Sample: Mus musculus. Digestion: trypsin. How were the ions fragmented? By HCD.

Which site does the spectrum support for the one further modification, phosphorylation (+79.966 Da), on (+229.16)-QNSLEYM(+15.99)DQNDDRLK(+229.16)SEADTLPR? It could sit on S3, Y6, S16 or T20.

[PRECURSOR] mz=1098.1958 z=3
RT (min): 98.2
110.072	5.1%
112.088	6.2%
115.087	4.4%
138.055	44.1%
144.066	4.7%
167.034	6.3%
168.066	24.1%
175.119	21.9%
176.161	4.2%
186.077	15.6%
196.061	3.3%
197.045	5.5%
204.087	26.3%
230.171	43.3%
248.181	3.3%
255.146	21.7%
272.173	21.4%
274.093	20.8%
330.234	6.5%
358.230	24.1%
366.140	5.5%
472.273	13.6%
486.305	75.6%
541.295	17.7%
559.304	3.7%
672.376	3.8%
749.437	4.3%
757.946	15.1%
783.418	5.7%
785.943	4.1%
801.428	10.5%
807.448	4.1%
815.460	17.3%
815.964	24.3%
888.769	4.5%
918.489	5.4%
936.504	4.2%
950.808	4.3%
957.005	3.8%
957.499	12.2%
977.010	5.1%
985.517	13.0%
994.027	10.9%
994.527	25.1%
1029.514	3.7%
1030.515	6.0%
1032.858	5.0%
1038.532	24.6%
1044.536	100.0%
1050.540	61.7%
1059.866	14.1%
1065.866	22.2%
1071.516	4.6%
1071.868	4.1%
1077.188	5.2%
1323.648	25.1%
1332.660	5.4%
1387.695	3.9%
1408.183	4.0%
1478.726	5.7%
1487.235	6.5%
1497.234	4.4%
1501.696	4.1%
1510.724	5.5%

Modified at Y6: (+229.16)-QNSLEY(+79.97)M(+15.99)DQNDDRLK(+229.16)SEADTLPR. The ions b3 at 559.304 and b5 at 801.428 fit Y6 and not S3. Ion evidence (y11^2 at 757.946, y12^2 at 815.460 and y15^2 at 994.027) fits Y6, not S16. Y6 accounts for y4 at 486.305, y11^2 at 757.946 and y12^2 at 815.460, which T20 cannot do.

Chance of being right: 90%
Could also be: (+229.16)-QNS(+79.97)LEYM(+15.99)DQNDDRLK(+229.16)SEADTLPR - 10%
What each peak is, taking the likeliest candidate: 175.119 y1 +R, 272.173 y2 +P, 486.305 y4 +TL, 757.946 y11^2, 815.460 y12^2 +D, 994.027 y15^2 +QND, 358.230 b1 +(+229.16)-Q, 472.273 b2 +N, 559.304 b3 +S, 801.428 b5 +LE, 255.146 y2-NH3, 749.437 y11-NH3^2, 985.517 y15-NH3^2, 541.295 b3-H2O, 783.418 b5-H2O, 330.234 a1, 112.088 imm. R-NH3, 230.171 intact tag, 815.964 y12^2 isotope, 994.527 y15^2 isotope